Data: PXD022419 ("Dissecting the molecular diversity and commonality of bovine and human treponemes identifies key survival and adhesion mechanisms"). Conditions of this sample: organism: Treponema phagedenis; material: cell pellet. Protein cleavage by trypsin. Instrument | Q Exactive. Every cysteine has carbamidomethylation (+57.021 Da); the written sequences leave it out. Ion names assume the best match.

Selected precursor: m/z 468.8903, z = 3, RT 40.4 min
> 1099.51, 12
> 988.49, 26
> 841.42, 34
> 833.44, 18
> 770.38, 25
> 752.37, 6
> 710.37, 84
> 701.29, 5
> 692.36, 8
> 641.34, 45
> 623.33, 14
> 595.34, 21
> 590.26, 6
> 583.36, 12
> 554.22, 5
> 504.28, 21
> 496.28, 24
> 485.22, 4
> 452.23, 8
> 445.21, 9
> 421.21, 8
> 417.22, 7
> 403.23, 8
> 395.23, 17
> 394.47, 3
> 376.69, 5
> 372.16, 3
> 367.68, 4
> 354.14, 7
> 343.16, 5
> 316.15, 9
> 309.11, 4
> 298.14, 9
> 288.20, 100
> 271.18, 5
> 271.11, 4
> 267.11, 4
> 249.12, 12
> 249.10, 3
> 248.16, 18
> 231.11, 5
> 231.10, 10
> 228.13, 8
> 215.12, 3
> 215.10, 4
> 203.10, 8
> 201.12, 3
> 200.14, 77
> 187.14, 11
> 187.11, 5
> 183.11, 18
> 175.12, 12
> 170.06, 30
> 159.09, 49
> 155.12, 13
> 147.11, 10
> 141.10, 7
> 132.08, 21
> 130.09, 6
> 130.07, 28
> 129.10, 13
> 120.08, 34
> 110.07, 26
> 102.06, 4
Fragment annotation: 102.06 imm. E | 110.07 imm. H | 120.08 imm. F | 159.09 imm. W | 175.12 y(1) | 203.10 int. TE-CO | 231.10 int. TE | 249.10 int. EH-H2O | 267.11 int. EH | 271.18 y(2)-NH3 | 288.20 y(2) | 354.14 int. HTD | 376.69 y(6)-H2O++ | 403.23 y(3) | 421.21 y(7)++ | 485.22 int. FAEH | 504.28 y(4) | 623.33 y(5)-H2O | 641.34 y(5) | 752.37 y(6)-H2O | 770.38 y(6) | 841.42 y(7) | 988.49 y(8) | 1099.51 y(9)-H2O
Match: WTEFAEHTDLR [0.99]
Modified residues: none; Elemental formula: C63H89N17O20; Calculated mass: 1403.6470 Da; Matched intensity: 46%; Bonds covered: 8 of 10; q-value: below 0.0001; From protein: Cytidylate kinase (rpsA, A0A0B7GP67); Residues: 69-79; Observed mass: 1403.649 Da; Order taken from the database: W1-E3
Another precursor seems to contribute: NIDVTFTK (2+), giving 147.11 y(1) | 228.13 b(2) | 248.16 y(2) | 343.16 b(3) | 395.23 y(3) | 496.28 y(4) | 595.34 y(5) | 710.37 y(6)